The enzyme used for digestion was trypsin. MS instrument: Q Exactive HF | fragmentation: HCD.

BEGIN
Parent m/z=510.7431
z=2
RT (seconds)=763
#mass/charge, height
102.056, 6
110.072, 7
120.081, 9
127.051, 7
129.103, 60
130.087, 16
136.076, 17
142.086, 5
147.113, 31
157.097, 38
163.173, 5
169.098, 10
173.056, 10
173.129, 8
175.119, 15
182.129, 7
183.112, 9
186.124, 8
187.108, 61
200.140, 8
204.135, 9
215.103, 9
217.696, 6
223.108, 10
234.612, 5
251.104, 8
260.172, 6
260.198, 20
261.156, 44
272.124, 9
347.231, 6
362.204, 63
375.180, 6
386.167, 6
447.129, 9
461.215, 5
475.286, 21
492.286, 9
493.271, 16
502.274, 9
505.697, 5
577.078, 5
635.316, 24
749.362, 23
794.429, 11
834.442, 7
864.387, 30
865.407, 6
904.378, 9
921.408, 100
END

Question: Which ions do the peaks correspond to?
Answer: y1 = 147.113, y2 = 204.135, y3 = 261.156, y4 = 362.204, y5 = 475.286, y6 = 635.316, y7 = 749.362, y7++ = 375.180, y8 = 864.387, y9 = 921.408, y9++ = 461.215, b2 = 157.097, b3 = 272.124, b4 = 386.167, y1-NH3 = 130.087, y2-H2O = 186.124, y2-NH3 = 187.108, y9-NH3 = 904.378, a2 = 129.103, GD internal = 173.056, GDNC[+57.0215] internal = 447.129

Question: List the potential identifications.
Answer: {"VGDNC[+57.0215]ITGGK": 0.99}

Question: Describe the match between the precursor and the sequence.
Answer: Against the calculated m/z of 510.7426, the error is +1.0 ppm.

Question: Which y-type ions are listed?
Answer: y1, y2, y3, y4, y5, y6, y7, y8 and y9.

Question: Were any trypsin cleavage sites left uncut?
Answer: It has none.